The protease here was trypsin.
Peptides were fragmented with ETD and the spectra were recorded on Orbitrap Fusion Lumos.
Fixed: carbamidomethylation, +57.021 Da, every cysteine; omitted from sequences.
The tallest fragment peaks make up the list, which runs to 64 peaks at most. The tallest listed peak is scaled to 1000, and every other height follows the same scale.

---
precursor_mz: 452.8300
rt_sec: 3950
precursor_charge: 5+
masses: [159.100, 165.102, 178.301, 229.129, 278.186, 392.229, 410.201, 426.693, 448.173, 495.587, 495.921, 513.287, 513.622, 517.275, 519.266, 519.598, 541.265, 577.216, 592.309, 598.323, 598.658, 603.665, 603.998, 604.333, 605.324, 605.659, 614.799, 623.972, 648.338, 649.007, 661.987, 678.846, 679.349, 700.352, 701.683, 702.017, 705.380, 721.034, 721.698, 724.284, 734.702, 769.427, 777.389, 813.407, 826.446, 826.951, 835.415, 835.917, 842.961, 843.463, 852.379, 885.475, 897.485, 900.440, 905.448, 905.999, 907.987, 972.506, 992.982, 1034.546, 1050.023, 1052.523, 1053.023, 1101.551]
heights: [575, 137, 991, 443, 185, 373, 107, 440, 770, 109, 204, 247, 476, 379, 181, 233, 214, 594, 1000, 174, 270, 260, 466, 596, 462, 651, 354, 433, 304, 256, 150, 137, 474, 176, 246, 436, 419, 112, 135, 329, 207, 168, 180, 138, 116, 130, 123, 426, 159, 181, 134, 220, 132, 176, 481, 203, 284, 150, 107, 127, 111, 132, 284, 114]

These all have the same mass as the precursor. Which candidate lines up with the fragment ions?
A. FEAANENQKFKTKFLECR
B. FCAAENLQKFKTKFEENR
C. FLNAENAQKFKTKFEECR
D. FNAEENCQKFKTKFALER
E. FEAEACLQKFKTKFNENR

Answer: C
Matched fragment ions of the c and z series: 6 for A, 3 for B, 29 for C, 3 for D and 3 for E.

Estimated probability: 0.99
Explained peaks: z1+ at 159.10; c1+ at 165.10; c2+ at 278.19; c3+ at 392.23; z9+++ at 410.20; z6++ at 426.69; z3+ at 448.17; z11+++ at 495.59; c13+++ at 513.29; c9++ at 517.28; z12+++ at 519.27; z12+++ isotope at 519.60; z8++ at 541.27; z4+ at 577.22; c5+ at 592.31; c15+++ at 605.32; c15+++ isotope at 605.66; z9++ at 614.80; z15+++ at 623.97; c16+++ at 648.34; z16+++ at 661.99; z10++ at 678.85; c17+++ at 701.68; c17+++ isotope at 702.02; c12++ at 705.38; z5+ at 724.28; c13++ at 769.43; c7+ at 777.39; z13++ at 835.42; c14++ at 842.96; c14++ isotope at 843.46; z6+ at 852.38; c8+ at 905.45